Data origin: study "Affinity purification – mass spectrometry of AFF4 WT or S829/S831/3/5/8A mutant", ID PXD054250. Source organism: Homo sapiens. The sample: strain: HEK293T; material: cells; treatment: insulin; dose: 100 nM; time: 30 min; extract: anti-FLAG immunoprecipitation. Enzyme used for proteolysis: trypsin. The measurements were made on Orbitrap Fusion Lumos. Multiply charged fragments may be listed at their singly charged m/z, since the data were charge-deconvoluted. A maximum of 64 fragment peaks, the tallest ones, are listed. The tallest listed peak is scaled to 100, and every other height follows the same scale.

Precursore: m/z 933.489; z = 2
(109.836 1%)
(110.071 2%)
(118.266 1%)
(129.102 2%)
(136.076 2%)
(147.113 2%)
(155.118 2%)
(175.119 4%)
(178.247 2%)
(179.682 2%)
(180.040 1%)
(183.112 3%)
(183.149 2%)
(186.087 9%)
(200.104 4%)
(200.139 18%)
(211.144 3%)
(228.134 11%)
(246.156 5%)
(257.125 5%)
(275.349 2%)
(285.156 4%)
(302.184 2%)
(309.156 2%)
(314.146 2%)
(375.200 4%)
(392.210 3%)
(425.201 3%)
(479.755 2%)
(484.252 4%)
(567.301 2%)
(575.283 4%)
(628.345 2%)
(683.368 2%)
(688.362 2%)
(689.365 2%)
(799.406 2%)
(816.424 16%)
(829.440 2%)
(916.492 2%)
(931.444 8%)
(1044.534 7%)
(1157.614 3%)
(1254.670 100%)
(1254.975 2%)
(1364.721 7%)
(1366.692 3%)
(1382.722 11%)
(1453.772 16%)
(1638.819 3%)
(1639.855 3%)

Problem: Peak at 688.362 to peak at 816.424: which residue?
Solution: For a gap of 128.062, the match is glutamine (Q), with residue mass 128.059.

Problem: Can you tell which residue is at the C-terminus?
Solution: R (arginine).

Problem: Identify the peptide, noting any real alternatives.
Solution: NIGQAQPIIDQLAEEAR
Match confidence: 0.99

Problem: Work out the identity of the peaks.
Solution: 175.12: y1+, 246.16: y2+, 375.20: y3+, 575.28: y5+, 688.36: y6+, 816.42: y7+, 931.44: y8+, 1044.53: y9+, 1157.61: y10+, 1254.67: y11+, 1382.72: y12+, 1453.77: y13+, 228.13: b2+, 285.16: b3+, 484.25: b5+, 1364.72: y12-H2O+, 200.14: a2+, 183.15: int PI-CO, 186.09: int GQ, 200.10: int QA, 211.14: int PI, 257.13: int GQA

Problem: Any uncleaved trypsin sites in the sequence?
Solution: No, none.

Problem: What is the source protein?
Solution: Poly(U)-binding-splicing factor PUF60 (PUF60, Q9UHX1), residues 207 to 223.

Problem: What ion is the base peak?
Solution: Peak m/z 1254.670 -> y11+: the last 11 residues (PIIDQLAEEAR), charge 1+.